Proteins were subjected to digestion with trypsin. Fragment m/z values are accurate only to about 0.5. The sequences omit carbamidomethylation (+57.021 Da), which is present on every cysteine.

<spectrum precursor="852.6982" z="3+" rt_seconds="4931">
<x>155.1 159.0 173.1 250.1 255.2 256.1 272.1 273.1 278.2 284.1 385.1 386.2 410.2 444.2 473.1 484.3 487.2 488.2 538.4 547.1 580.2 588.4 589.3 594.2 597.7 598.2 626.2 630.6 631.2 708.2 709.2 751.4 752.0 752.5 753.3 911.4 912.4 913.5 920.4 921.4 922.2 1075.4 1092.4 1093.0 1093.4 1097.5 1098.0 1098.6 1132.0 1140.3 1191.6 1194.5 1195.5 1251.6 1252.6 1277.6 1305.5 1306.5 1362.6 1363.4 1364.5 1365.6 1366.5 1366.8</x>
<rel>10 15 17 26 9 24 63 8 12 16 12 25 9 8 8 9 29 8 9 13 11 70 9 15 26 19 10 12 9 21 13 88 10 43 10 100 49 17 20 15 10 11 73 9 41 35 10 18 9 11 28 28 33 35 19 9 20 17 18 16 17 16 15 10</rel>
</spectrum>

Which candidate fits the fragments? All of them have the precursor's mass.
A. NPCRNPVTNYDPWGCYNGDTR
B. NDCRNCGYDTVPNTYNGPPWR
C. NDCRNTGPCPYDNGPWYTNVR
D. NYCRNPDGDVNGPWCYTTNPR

Option D: NYCRNPDGDVNGPWCYTTNPR.

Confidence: 0.99
Fragment annotation:
mz,ion
272.1,y2
386.2,y3
487.2,y4
588.4,y5
751.4,y6
911.4,y7
1097.5,y8
1194.5,y9
1251.6,y10
626.2,y10++
1140.3,y19++
278.2,b2
594.2,b4
708.2,b5
920.4,b7
1092.4,b9
1305.5,b11
1362.6,b12
255.2,y2-NH3
1075.4,b9-NH3
250.1,a2
1191.6,b10 or b20++
159.0,imm W
488.2,y4 isotope
589.3,y5 isotope
912.4,y7 isotope
921.4,b7 isotope
1252.6,y10 isotope
1306.5,b11 isotope
1363.4,b12 isotope